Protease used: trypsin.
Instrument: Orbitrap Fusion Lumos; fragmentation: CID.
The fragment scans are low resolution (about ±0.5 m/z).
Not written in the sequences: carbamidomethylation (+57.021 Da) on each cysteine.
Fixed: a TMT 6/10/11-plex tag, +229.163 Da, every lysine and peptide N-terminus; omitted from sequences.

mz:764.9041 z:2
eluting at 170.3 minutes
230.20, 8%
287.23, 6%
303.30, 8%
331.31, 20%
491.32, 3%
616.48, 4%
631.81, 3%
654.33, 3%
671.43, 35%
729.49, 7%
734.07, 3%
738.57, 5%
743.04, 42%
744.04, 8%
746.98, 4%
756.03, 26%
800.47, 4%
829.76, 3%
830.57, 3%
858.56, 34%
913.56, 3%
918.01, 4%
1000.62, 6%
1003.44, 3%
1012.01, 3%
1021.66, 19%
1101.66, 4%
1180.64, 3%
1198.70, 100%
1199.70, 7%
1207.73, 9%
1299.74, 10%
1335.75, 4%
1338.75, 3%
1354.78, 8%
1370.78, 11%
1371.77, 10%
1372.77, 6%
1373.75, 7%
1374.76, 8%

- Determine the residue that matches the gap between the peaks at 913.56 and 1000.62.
  Spacing 87.06 -> serine (S), residue mass 87.03.

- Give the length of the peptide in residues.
  Peptide length = 10 residues.

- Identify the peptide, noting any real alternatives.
  TPTSIEYWFR
Confidence in the match: very high

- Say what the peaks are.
  1198.70 = y9, 671.43 = y4, 858.56 = b6, 756.03 = precursor-H2O++, 331.31 = b1, 1021.66 = b7, 1207.73 = b8, 303.30 = a1, 1354.78 = b9, 1199.70 = y9 iso1, 729.49 = b5, 1000.62 = y7, 800.47 = y5, 616.48 = b4, 1101.66 = y8, 913.56 = y6, 491.32 = y3-NH3, 1180.64 = y9-H2O, 654.33 = y4-NH3, 830.57 = a6

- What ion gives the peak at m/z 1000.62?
  Assignment for m/z 1000.62: y7, i.e. the last 7 residues (SIEYWFR), charge 1+.